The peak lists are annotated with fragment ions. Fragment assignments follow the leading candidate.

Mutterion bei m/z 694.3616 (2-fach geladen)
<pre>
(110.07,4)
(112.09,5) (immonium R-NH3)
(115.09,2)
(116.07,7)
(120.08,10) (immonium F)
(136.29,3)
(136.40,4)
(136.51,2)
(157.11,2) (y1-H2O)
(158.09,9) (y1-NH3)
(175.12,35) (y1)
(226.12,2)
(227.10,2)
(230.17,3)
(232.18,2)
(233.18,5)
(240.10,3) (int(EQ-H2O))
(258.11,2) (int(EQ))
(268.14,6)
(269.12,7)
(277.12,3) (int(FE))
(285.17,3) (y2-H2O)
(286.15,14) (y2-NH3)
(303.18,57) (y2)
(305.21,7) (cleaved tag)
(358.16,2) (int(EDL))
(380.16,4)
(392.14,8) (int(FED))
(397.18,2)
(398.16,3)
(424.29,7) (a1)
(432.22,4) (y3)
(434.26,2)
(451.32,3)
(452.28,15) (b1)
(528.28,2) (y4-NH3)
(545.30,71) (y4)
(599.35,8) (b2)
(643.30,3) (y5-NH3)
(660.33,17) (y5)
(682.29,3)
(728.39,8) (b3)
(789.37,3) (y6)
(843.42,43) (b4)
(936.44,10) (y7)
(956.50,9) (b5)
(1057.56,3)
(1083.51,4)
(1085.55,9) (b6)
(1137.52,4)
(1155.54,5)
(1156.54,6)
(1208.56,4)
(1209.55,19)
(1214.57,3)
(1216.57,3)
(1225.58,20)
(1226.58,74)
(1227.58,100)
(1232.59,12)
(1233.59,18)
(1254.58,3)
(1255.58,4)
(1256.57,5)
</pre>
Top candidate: [TMTpro]-FFEDLEQR
Chance of being right: 0.99
Modified residues: a TMTpro tag on the N-terminus
Elemental formula: C57[13C]7H95N13[15N]2O19
Calculated mass: 1386.7104 Da
Precursor mass error: -1.3 ppm
Bond coverage: 7 of 7
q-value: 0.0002
Precursor neutral mass: 1386.709 Da
Stretches of unproven order: none

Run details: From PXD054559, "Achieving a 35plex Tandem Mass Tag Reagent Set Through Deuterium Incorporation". The sample under study is from Homo sapiens. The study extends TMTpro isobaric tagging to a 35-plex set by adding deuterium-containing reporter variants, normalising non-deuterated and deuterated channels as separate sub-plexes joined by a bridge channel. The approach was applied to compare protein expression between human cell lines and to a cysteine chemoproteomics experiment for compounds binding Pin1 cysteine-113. Experimental condition: material: cells. Digestion was done with trypsin. Fragmentation: HCD.